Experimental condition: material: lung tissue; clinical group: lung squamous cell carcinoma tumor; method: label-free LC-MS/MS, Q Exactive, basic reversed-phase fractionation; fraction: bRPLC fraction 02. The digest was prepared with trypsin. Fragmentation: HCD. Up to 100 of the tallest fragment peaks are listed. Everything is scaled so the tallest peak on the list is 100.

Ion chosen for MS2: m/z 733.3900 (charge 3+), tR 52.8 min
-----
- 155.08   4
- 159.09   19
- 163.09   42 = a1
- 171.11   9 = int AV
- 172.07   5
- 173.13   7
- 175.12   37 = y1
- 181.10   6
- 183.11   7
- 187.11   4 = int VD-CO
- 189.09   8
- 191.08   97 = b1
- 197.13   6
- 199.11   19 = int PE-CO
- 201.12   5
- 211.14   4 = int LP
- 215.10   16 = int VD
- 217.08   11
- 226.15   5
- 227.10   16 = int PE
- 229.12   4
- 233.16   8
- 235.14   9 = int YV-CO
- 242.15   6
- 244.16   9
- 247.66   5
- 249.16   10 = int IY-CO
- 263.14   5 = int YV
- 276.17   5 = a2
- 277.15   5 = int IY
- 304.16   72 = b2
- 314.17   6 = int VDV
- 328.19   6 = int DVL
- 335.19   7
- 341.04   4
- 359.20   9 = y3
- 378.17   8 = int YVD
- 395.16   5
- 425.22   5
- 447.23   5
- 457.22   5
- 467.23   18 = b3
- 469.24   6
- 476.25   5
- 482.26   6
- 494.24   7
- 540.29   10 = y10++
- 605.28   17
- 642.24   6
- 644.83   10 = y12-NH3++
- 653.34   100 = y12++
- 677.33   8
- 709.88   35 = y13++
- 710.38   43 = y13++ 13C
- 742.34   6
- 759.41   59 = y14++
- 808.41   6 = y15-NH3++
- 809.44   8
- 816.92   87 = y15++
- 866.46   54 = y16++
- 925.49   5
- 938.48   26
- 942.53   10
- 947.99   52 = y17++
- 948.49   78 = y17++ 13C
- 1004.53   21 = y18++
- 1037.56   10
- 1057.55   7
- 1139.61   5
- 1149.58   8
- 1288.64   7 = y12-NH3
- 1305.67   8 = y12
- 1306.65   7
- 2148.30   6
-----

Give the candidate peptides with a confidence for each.
- [Carbamyl]-FIYVDVLPEEAVGHARPSR, probability 0.90

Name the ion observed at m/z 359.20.
The identity of the m/z 359.20 peak is y3: the last 3 residues (PSR), charge 1+.

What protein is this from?
SAM and SH3 domain-containing protein 3 (SASH3, O75995), residues 226 to 244.

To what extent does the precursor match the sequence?
Calculated m/z: 733.3833; error: +9.2 ppm.

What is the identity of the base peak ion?
The identity of the m/z 653.34 peak is y12++: the last 12 residues (PEEAVGHARPSR), charge 2+.